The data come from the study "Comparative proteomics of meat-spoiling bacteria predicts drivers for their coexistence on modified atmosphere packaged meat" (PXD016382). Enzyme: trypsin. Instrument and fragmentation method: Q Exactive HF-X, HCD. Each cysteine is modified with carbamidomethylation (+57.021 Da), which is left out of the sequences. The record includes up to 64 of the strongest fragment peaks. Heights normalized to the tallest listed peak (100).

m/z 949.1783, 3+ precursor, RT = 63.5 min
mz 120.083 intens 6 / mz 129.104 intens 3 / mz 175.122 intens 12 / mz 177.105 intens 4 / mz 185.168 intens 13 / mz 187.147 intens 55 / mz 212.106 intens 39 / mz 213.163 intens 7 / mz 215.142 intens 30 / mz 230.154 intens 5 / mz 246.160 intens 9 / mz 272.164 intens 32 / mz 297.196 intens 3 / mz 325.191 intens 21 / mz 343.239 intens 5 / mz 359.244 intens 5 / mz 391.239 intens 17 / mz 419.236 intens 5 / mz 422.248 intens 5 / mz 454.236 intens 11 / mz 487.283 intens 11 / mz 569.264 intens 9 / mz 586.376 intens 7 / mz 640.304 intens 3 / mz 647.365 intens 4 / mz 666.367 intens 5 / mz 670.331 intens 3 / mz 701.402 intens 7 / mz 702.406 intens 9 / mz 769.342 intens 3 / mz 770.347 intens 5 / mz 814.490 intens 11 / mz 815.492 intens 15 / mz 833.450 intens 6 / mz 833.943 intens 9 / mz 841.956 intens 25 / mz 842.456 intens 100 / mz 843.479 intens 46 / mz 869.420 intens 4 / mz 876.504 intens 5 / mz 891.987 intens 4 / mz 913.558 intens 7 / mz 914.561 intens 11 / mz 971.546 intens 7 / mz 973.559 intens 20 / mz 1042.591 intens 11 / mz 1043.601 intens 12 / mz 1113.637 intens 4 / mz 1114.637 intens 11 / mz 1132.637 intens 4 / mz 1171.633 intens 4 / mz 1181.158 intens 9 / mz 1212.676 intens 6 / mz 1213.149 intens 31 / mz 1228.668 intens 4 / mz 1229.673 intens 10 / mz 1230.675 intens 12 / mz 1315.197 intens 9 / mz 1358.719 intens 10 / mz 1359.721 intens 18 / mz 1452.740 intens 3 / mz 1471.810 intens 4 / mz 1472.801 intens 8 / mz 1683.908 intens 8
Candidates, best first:
1. TKIPDVTTYILNADEEAQPVMEVLR - high
Elemental formula: C125H205N31O42S; Monoisotopic mass: 2844.4579 Da; Precursor mass error: +19.4 ppm; Matched intensity: 10%; Measured neutral mass: 2844.513 Da
Explained peaks:
mz 120.083 intens 6 none / mz 129.104 intens 3 none / mz 175.122 intens 12 y(1) / mz 177.105 intens 4 none / mz 185.168 intens 13 none / mz 187.147 intens 55 none / mz 212.106 intens 39 none / mz 213.163 intens 7 none / mz 215.142 intens 30 none / mz 230.154 intens 5 b(2) / mz 246.160 intens 9 none / mz 272.164 intens 32 none / mz 297.196 intens 3 none / mz 325.191 intens 21 none / mz 343.239 intens 5 b(3) / mz 359.244 intens 5 none / mz 391.239 intens 17 none / mz 419.236 intens 5 none / mz 422.248 intens 5 y(7)^2+ / mz 454.236 intens 11 none / mz 487.283 intens 11 none / mz 569.264 intens 9 none / mz 586.376 intens 7 none / mz 640.304 intens 3 none / mz 647.365 intens 4 y(5) / mz 666.367 intens 5 none / mz 670.331 intens 3 none / mz 701.402 intens 7 none / mz 702.406 intens 9 none / mz 769.342 intens 3 none / mz 770.347 intens 5 none / mz 814.490 intens 11 none / mz 815.492 intens 15 none / mz 833.450 intens 6 none / mz 833.943 intens 9 none / mz 841.956 intens 25 none / mz 842.456 intens 100 none / mz 843.479 intens 46 none / mz 869.420 intens 4 none / mz 876.504 intens 5 none / mz 891.987 intens 4 none / mz 913.558 intens 7 none / mz 914.561 intens 11 none / mz 971.546 intens 7 y(8) / mz 973.559 intens 20 none / mz 1042.591 intens 11 y(9) / mz 1043.601 intens 12 y(9) 13C / mz 1113.637 intens 4 none / mz 1114.637 intens 11 b(10)-H2O / mz 1132.637 intens 4 b(10) / mz 1171.633 intens 4 y(10) / mz 1181.158 intens 9 none / mz 1212.676 intens 6 none / mz 1213.149 intens 31 none / mz 1228.668 intens 4 none / mz 1229.673 intens 10 none / mz 1230.675 intens 12 none / mz 1315.197 intens 9 none / mz 1358.719 intens 10 none / mz 1359.721 intens 18 none / mz 1452.740 intens 3 none / mz 1471.810 intens 4 none / mz 1472.801 intens 8 none / mz 1683.908 intens 8 none